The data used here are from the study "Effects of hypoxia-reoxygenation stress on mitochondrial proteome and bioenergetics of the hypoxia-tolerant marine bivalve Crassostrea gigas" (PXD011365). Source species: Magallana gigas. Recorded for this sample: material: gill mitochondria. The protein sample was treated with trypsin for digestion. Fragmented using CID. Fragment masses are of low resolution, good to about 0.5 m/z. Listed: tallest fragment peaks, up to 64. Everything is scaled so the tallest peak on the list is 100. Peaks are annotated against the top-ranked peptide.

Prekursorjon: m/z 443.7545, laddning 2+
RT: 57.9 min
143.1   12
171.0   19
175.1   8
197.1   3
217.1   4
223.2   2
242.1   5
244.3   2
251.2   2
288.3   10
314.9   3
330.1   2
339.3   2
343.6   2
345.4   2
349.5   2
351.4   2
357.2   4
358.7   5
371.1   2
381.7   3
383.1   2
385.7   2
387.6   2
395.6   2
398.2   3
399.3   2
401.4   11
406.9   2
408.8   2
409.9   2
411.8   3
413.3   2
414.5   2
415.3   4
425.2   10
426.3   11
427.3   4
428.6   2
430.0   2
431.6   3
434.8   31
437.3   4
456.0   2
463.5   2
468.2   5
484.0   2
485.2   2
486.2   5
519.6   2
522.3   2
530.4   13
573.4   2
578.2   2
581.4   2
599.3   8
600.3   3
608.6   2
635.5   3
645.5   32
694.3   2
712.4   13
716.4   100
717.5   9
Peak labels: 175.1 = y1 +R, 288.3 = y2 +L, 401.4 = y3 +L, 530.4 = y4 +E, 645.5 = y5 +D, 716.4 = y6 +A, 358.7 = y6(2+), 415.3 = y7(2+) +L, 171.0 = b2 +GL, 242.1 = b3 +A, 357.2 = b4 +D, 486.2 = b5 +E, 599.3 = b6 +L, 712.4 = b7 +L, 468.2 = b5-18, 581.4 = b6-18, 143.1 = a2, 434.8 = prec-18(2+), 600.3 = b6 M+1, 717.5 = y6 M+1
Peptide: GLADELLR
Estimated probability: 99%
Lower-ranked matches: -
Mods: none | Elemental formula: C38H67N11O13 | Calculated monoisotopic mass: 885.4920 Da | Matched intensity: 72% | Measured neutral mass: 885.494 Da